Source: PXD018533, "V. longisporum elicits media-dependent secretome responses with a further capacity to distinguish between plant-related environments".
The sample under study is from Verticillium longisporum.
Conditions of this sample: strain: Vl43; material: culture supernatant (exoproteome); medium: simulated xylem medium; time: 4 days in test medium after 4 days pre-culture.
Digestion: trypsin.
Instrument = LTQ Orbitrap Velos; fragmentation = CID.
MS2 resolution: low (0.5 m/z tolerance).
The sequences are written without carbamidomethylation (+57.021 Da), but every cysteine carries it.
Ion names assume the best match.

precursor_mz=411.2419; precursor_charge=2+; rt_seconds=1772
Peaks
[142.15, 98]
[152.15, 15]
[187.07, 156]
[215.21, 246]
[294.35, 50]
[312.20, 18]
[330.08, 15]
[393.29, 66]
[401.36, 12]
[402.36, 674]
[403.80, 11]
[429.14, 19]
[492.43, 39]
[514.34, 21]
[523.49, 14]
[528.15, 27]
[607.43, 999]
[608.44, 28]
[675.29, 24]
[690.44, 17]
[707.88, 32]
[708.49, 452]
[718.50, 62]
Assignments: 607.43 y(5), 402.36 prec-H2O(2+), 708.49 y(6), 215.21 b(2), 187.07 a(2), 393.29 y(3), 294.35 y(2), 492.43 y(4), 608.44 y(5) isotope, 528.15 b(5), 675.29 b(6)
Possible sequences:
1. ITDVVFK (prob. 0.99)
Modified residues: none
Monoisotopic mass: 820.4695 Da
Explained intensity: 89%
Bonds covered: 6 of 6
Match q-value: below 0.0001
Order not fixed by the main ion series: none